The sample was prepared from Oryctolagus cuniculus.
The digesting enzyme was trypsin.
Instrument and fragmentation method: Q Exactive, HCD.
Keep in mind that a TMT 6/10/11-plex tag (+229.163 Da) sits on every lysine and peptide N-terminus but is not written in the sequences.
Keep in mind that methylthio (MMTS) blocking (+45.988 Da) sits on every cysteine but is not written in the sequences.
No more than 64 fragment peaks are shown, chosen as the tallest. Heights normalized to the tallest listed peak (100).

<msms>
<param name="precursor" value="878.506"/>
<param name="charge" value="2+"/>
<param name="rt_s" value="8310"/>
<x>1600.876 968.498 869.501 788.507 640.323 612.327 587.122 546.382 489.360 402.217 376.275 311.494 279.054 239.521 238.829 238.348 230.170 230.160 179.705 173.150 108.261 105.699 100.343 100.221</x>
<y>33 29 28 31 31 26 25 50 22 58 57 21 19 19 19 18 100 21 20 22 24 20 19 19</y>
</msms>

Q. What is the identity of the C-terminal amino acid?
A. K, lysine.

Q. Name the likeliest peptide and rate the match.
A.
* GDTHTQVLEGLK [0.99]

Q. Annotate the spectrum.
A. 376.28 [y(1)], 489.36 [y(2)], 546.38 [y(3)], 788.51 [y(5)], 402.22 [b(2)], 640.32 [b(4)], 968.50 [b(7)], 612.33 [a(4)], 869.50 [p-18^2], 230.17 [whole tag]

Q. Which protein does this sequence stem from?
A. Alpha-1-antiproteinase F (P23035), residues 89 to 100 (shared; other genes: 5).

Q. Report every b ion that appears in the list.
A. b2, b4 and b7.